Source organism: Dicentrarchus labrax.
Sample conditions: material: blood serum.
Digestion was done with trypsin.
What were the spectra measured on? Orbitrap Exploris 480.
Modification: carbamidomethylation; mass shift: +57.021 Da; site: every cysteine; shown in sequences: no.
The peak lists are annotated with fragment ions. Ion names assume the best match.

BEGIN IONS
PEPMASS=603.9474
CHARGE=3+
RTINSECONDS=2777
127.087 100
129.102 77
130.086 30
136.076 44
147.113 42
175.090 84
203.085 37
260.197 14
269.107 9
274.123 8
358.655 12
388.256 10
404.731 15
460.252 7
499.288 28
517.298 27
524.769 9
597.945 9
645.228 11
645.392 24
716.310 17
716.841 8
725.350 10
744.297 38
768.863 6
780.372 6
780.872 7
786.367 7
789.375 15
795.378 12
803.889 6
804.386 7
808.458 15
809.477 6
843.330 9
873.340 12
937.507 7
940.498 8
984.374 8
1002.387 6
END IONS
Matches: no confident match
Observed mass: 1808.820 Da